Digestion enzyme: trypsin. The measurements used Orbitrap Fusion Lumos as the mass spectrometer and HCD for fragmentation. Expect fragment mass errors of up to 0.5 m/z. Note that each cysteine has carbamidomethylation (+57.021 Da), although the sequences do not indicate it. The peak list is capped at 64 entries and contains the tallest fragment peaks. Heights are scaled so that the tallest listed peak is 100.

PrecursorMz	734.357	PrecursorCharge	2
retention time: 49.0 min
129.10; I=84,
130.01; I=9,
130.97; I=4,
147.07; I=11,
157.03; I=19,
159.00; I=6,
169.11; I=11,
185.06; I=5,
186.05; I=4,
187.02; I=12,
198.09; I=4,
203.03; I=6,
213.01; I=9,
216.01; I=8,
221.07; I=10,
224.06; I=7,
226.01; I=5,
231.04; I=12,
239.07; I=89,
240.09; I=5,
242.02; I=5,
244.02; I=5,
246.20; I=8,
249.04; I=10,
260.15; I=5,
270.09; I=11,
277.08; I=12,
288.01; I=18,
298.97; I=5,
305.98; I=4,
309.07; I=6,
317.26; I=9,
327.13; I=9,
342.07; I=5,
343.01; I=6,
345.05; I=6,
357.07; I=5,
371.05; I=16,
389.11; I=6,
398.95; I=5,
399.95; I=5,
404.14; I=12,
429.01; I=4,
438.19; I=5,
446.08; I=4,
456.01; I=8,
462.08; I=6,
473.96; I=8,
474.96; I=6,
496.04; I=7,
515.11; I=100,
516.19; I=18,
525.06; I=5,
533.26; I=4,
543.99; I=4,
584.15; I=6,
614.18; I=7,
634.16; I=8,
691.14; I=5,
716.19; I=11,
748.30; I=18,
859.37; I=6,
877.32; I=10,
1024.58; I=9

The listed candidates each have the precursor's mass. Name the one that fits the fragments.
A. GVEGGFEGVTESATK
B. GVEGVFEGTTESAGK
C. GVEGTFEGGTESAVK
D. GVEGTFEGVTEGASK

Choice C, GVEGTFEGGTESAVK.

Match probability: 99%
Fragment annotation: y1 at 147.07; y2 at 246.20; y3 at 317.26; y4 at 404.14; y5 at 533.26; y6 at 634.16; y8 at 748.30; y9 at 877.32; y10 at 1024.58; b2 at 157.03; b4 at 343.01; y5-H2O at 515.11; y9-H2O at 859.37; a2 at 129.10; y5-H2O iso1 at 516.19